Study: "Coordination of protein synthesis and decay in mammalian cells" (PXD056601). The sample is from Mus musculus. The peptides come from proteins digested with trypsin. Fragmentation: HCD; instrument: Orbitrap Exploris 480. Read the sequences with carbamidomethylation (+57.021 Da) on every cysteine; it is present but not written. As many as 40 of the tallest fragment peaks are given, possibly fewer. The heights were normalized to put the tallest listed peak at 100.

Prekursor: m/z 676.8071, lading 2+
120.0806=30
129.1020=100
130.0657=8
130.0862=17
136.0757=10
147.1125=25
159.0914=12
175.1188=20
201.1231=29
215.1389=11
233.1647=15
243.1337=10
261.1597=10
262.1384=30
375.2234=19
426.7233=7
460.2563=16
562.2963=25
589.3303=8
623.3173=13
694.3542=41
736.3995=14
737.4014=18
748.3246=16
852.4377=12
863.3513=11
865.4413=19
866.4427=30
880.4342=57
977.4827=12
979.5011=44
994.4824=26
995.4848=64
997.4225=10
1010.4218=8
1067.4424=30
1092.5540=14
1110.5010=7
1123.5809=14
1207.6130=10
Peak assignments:
  175.12 y1 +R
  748.32 y5
  863.35 y6 +D
  1010.42 y7 +F
  1067.44 y8 +G
  120.08 imm. F
  159.09 imm. W
Putative peptide: ATLGFDWEEER, good
Theoretical neutral mass: 1351.6044 Da
Explained intensity: 15%
Bonds covered: 5 of 10
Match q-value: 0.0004
Protein match: Condensin complex subunit 1 (Ncapd2, Q8K2Z4)
Residues: 156-166
Probable second peptide in the scan: DLKEEFTEALR (2+, m/z 675.85): y5 589.33, y6 736.40, y7 865.44, y8 994.48